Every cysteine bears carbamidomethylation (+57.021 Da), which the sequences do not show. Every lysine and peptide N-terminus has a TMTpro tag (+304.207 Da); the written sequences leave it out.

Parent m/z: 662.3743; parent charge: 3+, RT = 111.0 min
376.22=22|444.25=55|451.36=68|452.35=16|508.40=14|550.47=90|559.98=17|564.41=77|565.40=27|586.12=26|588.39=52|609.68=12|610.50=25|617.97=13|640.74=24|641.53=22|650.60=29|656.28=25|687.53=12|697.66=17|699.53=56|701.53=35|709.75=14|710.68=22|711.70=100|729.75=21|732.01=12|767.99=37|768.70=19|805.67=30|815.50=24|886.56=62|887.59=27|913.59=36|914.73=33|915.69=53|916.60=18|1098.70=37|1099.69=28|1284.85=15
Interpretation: APDVQAPDWHLK 99%
Modifications: only the fixed ones
Theoretical neutral mass: 1984.1027 Da
Precursor error: -0.8 ppm
Backbone bonds with an ion: 9 of 11
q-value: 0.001
From protein: Neuroblast differentiation-associated protein AHNAK (AHNAK, Q09666)
Taxon: Homo sapiens
Order not fixed by the main ion series: P2-D3, P7-D8
Annotation:
* 451.36 = y1
* 564.41 = y2
* 701.53 = y3
* 887.59 = y4
* 550.47 = y6(2+)
* 586.12 = y7(2+)
* 699.53 = y9(2+)
* 805.67 = y11(2+)
* 376.22 = b1
* 588.39 = b3
* 687.53 = b4
* 815.50 = b5
* 886.56 = b6
* 1098.70 = b8
* 1284.85 = b9
* 711.70 = b10(2+)
* 767.99 = b11(2+)
* 452.35 = y1 isotope
* 565.40 = y2 isotope

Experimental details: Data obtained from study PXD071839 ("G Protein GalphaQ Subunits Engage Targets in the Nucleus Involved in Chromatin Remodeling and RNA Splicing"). Sample origin: Homo sapiens. Biotin labeling (500 µM, 1 h), streptavidin pulldown, on-bead trypsin digestion, TMT10plex labeling, high-pH reversed-phase fractionation into 8 fractions; nano-LC C18 on Orbitrap Fusion with multinotch SPS-MS3; Proteome Discoverer 2.4. Sample conditions: strain: HEK293A; material: cells; extract: streptavidin pulldown of biotinylated proteins; multiplexed conditions: Galphaq(Q209L)-TurboID, Galphaq(wild type)-TurboID, TurboID-CaaX control. The enzyme used for digestion was trypsin. Mass spectrometer Orbitrap Fusion, fragmentation CID. Fragments were measured at unit resolution, so match them within 0.5 m/z.